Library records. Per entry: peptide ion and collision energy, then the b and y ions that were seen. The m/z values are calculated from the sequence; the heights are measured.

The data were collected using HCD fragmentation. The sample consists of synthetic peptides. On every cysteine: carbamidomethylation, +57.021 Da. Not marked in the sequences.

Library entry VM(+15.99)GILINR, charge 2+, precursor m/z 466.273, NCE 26
175.1190	5	y1+
247.1111	16	b2+
289.1619	5	y2+
304.1326	8	b3+
402.2459	12	y3+
416.7391	17	y7++
515.3300	34	y4+
530.3007	2	b5+
628.4141	6	y5+
685.4355	100	y6+
832.4709	13	y7+

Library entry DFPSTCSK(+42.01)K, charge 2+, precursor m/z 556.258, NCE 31
147.1128	4	y1+
263.1026	5	b2+
317.2183	4	y2+
404.2504	4	y3+
425.2104	100	y7++
498.7446	1	y8++
564.2810	7	y4+
665.3287	18	y5+
752.3607	33	y6+
849.4135	48	y7+

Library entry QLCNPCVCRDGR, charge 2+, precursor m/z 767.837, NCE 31
175.1190	11	y1+
232.1404	100	y2+
242.1499	8	b2+
347.1674	6	y3+
402.1806	6	b3+
510.2291	12	y8++
567.2505	7	y9++
647.2659	16	y10++
703.8079	6	y11++
1019.4509	7	y8+
1303.5341	61	b10+
1360.5555	4	b11+